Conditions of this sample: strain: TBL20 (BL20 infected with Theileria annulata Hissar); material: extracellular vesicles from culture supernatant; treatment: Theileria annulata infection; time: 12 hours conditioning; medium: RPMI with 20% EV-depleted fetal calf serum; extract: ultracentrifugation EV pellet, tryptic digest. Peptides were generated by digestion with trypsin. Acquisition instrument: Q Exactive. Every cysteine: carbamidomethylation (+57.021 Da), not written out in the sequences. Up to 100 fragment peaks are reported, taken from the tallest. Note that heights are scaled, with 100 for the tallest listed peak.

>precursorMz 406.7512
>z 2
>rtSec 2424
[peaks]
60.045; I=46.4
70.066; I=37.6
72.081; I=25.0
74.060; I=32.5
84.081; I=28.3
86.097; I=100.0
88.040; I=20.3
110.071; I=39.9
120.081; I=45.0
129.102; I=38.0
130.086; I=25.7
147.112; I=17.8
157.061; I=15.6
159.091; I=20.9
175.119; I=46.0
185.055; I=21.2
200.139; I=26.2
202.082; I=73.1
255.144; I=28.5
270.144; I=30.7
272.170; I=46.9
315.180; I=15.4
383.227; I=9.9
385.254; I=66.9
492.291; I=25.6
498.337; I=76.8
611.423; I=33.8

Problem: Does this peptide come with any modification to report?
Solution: Negative.

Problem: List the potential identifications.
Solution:
#1 SNLLIPR: high

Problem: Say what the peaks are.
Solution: Imm-L/I (86.097), y4 (498.337), b2 (202.082), y3 (385.254), y2 (272.170), a1 (60.045), y1 (175.119), Imm-P (70.066), y5 (611.423), y2-NH3 (255.144), b2-NH3 (185.055)